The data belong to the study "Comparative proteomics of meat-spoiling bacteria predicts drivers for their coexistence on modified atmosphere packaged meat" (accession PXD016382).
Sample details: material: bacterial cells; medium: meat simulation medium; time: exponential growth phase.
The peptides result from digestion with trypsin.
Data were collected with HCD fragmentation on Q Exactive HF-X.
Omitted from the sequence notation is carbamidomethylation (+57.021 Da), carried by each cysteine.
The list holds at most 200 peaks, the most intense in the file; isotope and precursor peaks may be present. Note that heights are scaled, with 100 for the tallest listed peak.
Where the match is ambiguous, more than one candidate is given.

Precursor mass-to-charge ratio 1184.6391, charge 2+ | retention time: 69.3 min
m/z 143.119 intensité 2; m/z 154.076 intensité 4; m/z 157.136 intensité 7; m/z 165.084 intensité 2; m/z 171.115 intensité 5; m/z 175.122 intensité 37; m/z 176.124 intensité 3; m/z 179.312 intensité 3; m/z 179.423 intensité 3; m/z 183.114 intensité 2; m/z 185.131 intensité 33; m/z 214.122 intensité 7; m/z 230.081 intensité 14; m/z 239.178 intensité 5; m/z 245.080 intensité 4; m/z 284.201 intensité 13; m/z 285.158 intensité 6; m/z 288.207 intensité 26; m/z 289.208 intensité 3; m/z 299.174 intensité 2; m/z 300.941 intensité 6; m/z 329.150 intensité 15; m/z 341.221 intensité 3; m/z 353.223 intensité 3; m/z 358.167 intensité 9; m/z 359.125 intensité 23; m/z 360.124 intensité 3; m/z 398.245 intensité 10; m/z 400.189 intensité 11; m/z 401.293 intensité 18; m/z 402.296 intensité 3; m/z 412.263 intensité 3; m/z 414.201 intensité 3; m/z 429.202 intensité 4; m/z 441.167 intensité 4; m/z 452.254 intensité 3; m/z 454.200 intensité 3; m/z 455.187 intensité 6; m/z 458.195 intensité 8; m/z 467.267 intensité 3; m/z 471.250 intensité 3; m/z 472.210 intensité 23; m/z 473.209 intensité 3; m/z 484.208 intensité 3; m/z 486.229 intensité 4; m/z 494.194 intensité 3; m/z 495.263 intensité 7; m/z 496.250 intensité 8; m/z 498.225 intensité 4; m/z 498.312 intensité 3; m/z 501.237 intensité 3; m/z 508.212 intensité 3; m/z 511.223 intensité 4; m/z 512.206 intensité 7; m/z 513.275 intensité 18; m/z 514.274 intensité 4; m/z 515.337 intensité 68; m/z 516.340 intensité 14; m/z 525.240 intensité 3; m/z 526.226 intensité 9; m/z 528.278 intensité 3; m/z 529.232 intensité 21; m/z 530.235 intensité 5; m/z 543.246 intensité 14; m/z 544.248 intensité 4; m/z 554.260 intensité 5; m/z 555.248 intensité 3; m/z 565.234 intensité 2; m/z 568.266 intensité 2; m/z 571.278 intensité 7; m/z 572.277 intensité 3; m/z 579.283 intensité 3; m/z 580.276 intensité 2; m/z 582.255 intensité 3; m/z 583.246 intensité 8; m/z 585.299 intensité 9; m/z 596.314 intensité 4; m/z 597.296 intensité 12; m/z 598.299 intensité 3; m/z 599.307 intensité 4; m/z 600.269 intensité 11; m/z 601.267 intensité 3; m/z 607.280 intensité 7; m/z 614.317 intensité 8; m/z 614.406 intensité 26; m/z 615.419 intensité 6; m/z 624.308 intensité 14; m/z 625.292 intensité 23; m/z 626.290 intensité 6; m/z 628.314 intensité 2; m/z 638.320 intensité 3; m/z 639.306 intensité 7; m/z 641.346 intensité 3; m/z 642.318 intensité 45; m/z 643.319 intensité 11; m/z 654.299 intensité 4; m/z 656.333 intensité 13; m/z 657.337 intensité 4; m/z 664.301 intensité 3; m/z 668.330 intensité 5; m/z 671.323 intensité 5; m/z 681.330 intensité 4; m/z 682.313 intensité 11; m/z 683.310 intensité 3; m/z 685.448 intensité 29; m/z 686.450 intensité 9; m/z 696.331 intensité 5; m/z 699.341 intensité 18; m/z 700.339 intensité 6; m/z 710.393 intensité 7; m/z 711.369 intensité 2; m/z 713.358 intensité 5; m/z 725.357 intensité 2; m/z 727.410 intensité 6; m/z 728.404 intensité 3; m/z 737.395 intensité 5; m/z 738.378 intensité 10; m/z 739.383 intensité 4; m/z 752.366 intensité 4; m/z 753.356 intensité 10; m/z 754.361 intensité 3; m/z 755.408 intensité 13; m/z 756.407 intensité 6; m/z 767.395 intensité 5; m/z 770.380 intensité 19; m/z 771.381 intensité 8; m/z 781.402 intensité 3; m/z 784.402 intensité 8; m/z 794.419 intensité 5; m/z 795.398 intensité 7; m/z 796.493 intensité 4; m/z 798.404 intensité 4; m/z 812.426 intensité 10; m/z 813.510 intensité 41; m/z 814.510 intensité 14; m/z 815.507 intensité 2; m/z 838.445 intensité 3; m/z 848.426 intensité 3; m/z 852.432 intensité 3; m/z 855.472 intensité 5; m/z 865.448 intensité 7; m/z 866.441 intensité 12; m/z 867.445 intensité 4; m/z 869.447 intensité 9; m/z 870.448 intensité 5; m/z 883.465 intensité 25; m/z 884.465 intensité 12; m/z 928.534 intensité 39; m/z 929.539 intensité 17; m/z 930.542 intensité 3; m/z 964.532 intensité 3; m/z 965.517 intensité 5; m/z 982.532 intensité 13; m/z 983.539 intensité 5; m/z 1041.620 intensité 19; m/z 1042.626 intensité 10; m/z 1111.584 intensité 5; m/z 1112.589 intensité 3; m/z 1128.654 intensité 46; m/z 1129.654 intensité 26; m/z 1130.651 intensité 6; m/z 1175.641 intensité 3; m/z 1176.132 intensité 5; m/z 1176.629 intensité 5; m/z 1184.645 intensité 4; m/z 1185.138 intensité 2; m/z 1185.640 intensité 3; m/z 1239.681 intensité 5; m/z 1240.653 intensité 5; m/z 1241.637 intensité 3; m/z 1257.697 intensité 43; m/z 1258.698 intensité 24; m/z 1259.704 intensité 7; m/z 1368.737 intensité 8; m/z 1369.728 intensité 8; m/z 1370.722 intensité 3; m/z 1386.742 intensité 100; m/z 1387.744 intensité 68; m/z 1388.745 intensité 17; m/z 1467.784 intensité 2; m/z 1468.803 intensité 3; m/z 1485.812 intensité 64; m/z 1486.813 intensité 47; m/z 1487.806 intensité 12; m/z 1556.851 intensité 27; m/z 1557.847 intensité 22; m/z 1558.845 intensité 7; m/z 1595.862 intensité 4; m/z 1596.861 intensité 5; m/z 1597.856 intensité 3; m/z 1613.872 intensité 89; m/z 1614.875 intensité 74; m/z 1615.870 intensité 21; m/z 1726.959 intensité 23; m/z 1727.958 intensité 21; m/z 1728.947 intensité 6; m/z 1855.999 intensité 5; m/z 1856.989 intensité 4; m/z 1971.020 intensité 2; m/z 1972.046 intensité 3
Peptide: IAVNDELGAVEESLDQAVNLLR [0.99]
Calculated mass: 2367.2282 Da | Precursor mass error: +15.0 ppm | Matched intensity: 78% | Protein match: Ribosomal RNA small subunit methyltransferase H (rsmH, A0A1D2KU25) | Position in protein: 211-232 | Measured neutral mass: 2367.264 Da
Matched peaks: 143.119 -> int(AV-CO); 157.136 -> a2; 171.115 -> int(AV); 175.122 -> y1; 176.124 -> y1 13C; 185.131 -> b2; 214.122 -> int(VN); 230.081 -> int(ND); 245.080 -> int(DE); 284.201 -> b3; 285.158 -> int(AVN); 288.207 -> y2; 289.208 -> y2 13C; 299.174 -> int(QAV); 329.150 -> int(VND); 341.221 -> int(NLL); 358.167 -> int(DEL); 359.125 -> int(NDE); 398.245 -> b4; 400.189 -> int(AVND); 401.293 -> y3; 402.296 -> y3 13C; 414.201 -> int(DQAV); 429.202 -> int(AVEE); 458.195 -> int(VNDE); 472.210 -> int(NDEL); 473.209 -> int(NDEL) 13C; 495.263 -> b5-H2O; 496.250 -> b5-NH3; 498.312 -> y4-NH3; 513.275 -> b5; 514.274 -> b5 13C; 515.337 -> y4; 516.340 -> y4 13C; 614.406 -> y5; 624.308 -> b6-H2O; 625.292 -> b6-NH3; 626.290 -> b6-NH3 13C; 642.318 -> b6; 643.319 -> b6 13C; 685.448 -> y6; 686.450 -> y6 13C; 727.410 -> a7; 737.395 -> b7-H2O; 738.378 -> b7-NH3; 739.383 -> b7-NH3 13C; 755.408 -> b7; 756.407 -> b7 13C; 794.419 -> b8-H2O; 795.398 -> b8-NH3; 812.426 -> b8; 813.510 -> y7; 814.510 -> y7 13C; 815.507 -> y7 13C2; 855.472 -> y16-NH3^2; 865.448 -> b9-H2O; 866.441 -> b9-NH3; 867.445 -> b9-NH3 13C; 883.465 -> b9; 884.465 -> b9 13C; 928.534 -> y8; 929.539 -> y8 13C; 930.542 -> y8 13C2; 964.532 -> b10-H2O; 965.517 -> b10-NH3; 982.532 -> b10; 983.539 -> b10 13C; 1041.620 -> y9; 1042.626 -> y9 13C; 1111.584 -> b11; 1112.589 -> b11 13C; 1128.654 -> y10; 1129.654 -> y10 13C; 1130.651 -> y10 13C2; 1175.641 -> precursor-H2O^2; 1176.132 -> precursor-NH3^2; 1176.629 -> precursor-NH3^2 13C; 1184.645 -> precursor^2; 1185.138 -> precursor^2 13C; 1185.640 -> precursor^2 13C2; 1239.681 -> y11-H2O; 1257.697 -> y11; 1258.698 -> y11 13C; 1259.704 -> y11 13C2; 1368.737 -> y12-H2O; 1386.742 -> y12; 1387.744 -> y12 13C; 1388.745 -> y12 13C2; 1485.812 -> y13; 1486.813 -> y13 13C; 1487.806 -> y13 13C2; 1556.851 -> y14; 1557.847 -> y14 13C; 1558.845 -> y14 13C2; 1595.862 -> y15-H2O; 1596.861 -> y15-H2O 13C; 1597.856 -> y15-H2O 13C2; 1613.872 -> y15; 1614.875 -> y15 13C; 1615.870 -> y15 13C2; 1726.959 -> y16; 1727.958 -> y16 13C; 1728.947 -> y16 13C2; 1855.999 -> y17; 1856.989 -> y17 13C; 1971.020 -> y18